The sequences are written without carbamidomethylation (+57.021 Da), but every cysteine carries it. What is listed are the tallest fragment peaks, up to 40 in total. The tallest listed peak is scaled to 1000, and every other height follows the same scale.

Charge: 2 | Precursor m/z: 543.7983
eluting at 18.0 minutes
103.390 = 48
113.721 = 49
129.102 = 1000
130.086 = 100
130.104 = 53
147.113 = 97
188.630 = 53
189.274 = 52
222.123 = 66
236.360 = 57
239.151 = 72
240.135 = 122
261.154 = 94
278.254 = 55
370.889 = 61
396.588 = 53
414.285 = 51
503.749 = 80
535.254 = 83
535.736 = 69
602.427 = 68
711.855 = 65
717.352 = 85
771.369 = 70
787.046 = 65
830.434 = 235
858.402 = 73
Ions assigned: y1-H2O at 129.102 | y1-NH3 at 130.086 | y1-H2O isotope at 130.104 | y1 at 147.113 | b2-H2O at 239.151 | b2-NH3 at 240.135 | y2 at 261.154 | y6 at 717.352 | y7 at 830.434
Proposed peptide: KQIEAQQNK
Reliability: 99%
Lower-ranked matches: none close
Formula: C45H79N15O16
Calculated monoisotopic mass: 1085.5829 Da
Mass error: -0.8 ppm
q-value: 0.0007
Source protein: RNA polymerase II-associated protein 3 (RPAP3, Q9H6T3)
Organism: Homo sapiens
Measured neutral mass: 1085.582 Da
Residues the ladder does not order: K1-Q2, E4-Q7

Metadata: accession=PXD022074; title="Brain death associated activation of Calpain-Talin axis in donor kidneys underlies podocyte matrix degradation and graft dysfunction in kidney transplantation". The sample was sourced from Homo sapiens. Experimental condition: run type: fraction series; material: kidney cortex biopsy, pooled; fraction: gel slice 09. For digestion, trypsin was used. Measured on Q Exactive HF.